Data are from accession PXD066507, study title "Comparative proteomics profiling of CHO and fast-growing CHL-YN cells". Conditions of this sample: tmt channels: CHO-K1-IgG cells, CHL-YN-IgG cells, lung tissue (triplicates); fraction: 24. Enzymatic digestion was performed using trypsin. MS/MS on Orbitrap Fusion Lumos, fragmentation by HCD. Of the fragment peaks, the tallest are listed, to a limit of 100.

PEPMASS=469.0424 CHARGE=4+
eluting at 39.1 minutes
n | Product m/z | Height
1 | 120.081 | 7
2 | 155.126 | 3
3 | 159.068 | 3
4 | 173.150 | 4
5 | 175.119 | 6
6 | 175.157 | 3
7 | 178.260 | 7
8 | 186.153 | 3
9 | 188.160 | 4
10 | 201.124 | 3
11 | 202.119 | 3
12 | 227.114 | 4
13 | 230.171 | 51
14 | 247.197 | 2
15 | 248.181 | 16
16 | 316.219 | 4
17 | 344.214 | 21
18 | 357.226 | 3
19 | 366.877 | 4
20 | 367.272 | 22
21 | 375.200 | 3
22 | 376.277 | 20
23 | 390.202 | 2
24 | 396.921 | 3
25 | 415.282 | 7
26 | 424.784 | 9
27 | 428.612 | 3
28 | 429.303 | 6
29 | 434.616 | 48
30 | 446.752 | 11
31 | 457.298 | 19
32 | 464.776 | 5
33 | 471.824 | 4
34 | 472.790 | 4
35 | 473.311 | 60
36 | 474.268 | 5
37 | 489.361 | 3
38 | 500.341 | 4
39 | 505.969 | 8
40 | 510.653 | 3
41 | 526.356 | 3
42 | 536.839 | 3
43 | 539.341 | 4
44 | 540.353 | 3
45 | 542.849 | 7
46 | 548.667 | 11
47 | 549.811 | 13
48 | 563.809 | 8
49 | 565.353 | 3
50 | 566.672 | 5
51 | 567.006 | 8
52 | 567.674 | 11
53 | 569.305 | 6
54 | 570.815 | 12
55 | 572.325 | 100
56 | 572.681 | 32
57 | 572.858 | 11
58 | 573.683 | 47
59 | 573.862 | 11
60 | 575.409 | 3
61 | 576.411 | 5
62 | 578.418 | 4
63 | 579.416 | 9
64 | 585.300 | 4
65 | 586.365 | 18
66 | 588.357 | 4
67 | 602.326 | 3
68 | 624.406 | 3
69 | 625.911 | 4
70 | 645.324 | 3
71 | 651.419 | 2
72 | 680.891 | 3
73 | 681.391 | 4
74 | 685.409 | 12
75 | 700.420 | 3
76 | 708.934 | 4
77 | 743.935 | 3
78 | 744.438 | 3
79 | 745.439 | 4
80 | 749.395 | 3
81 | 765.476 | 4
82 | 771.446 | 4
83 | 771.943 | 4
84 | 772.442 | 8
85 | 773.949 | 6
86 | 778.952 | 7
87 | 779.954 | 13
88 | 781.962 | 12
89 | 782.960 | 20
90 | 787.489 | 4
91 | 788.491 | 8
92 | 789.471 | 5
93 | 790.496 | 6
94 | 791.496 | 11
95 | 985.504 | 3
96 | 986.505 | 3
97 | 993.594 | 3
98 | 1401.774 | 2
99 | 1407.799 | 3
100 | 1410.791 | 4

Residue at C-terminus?
Lysine (K)

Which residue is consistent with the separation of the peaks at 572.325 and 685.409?
The gap is 113.084, which matches leucine or isoleucine (L/I), residue mass 113.084.

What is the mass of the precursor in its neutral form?
1872.140 Da, which is the difference m/z − 1.00728 multiplied by 4.

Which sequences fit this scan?
- (+229.16)-NLDISRPDK(+229.16)K(+229.16) (99%)

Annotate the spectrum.
ion	m/z
b3	572.33
y4^2	473.31
intact tag	230.17
y7^3	434.62
y2^2	367.27
b1	344.21
y1	376.28
b2	457.30
y6-NH3^2	586.37
b8^2	570.82
b4	685.41
y3^2	424.78
b5	772.44
y5-NH3^2	542.85
a2	429.30
b6^2	464.78
y9^2	765.48
y8^2	708.93
a1	316.22
internal-ISR	357.23
y9^3	510.65
internal-IS	201.12
y8-NH3^2	700.42
y6^3	396.92
y7^2	651.42

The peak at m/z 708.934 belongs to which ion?
Peak m/z 708.934 -> y8^2: the last 8 residues (DISRPDKK), charge 2+.

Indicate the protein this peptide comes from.
Dolichyl-diphosphooligosaccharide--protein glycosyltransferase subunit STT3A (Stt3a, A0A9J7JKB1), residues 480 to 489 (not unique: other genes encoding it, 1).

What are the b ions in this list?
b1, b2, b3, b4, b5, b6 and b8.